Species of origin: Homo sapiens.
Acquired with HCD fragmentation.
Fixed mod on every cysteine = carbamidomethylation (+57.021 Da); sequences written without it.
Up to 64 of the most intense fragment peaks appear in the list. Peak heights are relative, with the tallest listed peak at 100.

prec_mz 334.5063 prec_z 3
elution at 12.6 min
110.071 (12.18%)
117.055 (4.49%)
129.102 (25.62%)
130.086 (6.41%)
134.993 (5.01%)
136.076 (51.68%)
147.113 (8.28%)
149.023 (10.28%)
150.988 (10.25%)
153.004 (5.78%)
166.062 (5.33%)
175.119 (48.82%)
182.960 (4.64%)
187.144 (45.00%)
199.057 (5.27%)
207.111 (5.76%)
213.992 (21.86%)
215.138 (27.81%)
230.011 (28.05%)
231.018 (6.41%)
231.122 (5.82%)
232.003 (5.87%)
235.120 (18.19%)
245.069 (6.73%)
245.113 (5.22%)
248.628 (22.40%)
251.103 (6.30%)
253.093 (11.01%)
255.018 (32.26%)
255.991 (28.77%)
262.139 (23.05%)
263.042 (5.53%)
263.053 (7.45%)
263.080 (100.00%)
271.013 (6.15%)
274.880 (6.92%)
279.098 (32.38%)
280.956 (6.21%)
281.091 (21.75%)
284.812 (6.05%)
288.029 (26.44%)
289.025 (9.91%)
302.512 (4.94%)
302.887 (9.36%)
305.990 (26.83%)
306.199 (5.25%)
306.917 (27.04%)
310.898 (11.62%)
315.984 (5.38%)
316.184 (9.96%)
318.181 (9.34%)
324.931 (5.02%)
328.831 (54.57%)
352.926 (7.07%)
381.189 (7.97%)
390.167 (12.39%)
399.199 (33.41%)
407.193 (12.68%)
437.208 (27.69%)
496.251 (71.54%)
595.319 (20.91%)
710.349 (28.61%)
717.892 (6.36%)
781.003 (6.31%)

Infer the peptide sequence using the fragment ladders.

The precursor has m/z 334.5063 and charge 3+, which gives a neutral mass of 1000.497 Da.

With water plus a proton (19.018) as the starting point, the y ladder from the C-terminus reads:
y1 147.113: +128.095 = K
y2 262.139: +115.026 = D
y3 399.199: +137.060 = H
y4 496.251: +97.052 = P
y5 595.319: +99.068 = V
y6 710.349: +115.030 = D
Difference between MH+ and the last y ion: 291.16 = maybe K + Y; order not shown

From these steps alone: [291.16 Da]DVPHDK.

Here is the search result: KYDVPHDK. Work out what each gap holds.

The gap of 291.16 is KY, calculated 291.158.
Total: 1000.498 Da calculated, 1000.497 Da from the precursor.

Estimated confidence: confident, 99%
Explained peaks:
y1 +K	147.113
y2 +D	262.139
y3 +H	399.199
y4 +P	496.251
y4^2	248.628
y5 +V	595.319
y6 +D	710.349
y7^2 +Y	437.208
b3 +KYD	407.193
y1-18	129.102
y1-17	130.086
y2-17	245.113
y3-18	381.189
b3-17	390.167
precursor-17^3	328.831
immonium H	110.071
immonium Y	136.076